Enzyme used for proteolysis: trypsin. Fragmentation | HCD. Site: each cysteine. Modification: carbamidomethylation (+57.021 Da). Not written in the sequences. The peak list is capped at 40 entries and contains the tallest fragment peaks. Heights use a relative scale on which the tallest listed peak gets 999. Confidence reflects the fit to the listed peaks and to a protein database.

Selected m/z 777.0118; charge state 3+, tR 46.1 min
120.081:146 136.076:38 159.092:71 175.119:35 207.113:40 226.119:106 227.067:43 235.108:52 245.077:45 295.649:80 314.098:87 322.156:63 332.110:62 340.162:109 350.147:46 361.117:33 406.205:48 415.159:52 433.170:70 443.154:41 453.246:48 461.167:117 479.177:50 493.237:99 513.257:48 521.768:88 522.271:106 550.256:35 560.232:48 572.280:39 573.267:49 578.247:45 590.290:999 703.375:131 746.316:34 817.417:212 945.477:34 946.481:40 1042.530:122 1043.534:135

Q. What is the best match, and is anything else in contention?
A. EDSFVWYMDNPQNLPSGSSR
Match confidence: 99%

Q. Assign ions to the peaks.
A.
175.119 y1+
406.205 y4+
493.237 y5+
590.290 y6+
295.649 y6++
703.375 y7+
817.417 y8+
945.477 y9+
1042.530 y10+
521.768 y10++
245.077 b2+
332.110 b3+
479.177 b4+
578.247 b5+
572.280 y6-H2O+
573.267 y6-NH3+
513.257 y10-NH3++
227.067 b2-H2O+
314.098 b3-H2O+
461.167 b4-H2O+
560.232 b5-H2O+
746.316 b6-H2O+
550.256 a5+
207.113 int(SF-CO)
226.119 int(PQ)
235.108 int(SF)
340.162 int(NPQ)
361.117 int(MDN)
453.246 int(PQNL)
120.081 Imm-F
136.076 Imm-Y
159.092 Imm-W
522.271 y10++ 13C
946.481 y9+ 13C
1043.534 y10+ 13C

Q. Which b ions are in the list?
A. b2, b3, b4 and b5.

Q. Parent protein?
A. Pleckstrin homology domain-containing family A member 1 (PLEKHA1, Q9HB21), residues 36 to 55.